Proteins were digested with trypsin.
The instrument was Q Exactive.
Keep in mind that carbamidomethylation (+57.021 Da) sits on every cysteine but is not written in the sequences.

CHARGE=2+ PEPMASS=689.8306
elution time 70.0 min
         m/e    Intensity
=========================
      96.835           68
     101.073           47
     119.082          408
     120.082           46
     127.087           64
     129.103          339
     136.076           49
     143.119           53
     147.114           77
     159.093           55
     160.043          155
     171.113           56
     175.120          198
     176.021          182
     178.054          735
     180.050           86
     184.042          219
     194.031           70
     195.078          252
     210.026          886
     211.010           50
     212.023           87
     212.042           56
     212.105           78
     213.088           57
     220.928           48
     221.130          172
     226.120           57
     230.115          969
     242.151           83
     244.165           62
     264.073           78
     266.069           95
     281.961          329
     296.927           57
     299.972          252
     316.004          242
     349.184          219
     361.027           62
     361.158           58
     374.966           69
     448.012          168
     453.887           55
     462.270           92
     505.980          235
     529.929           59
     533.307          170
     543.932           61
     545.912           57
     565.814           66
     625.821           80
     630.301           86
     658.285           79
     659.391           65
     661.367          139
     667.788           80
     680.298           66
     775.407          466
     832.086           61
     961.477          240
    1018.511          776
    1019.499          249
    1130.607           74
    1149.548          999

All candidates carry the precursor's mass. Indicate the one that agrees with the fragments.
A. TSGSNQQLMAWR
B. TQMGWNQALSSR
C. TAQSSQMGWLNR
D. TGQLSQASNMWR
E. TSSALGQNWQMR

Which one? B, TQMGWNQALSSR.

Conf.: secure, 99%
Interpreted peaks: 101.073: Imm-Q, 159.093: Imm-W, 175.120: y1, 212.105: b2-H2O, 213.088: b2-NH3, 230.115: b2, 349.184: y3, 361.158: b3, 462.270: y4, 533.307: y5, 630.301: y11-H2O²⁺, 661.367: y6, 775.407: y7, 1018.511: y9, 1149.548: y10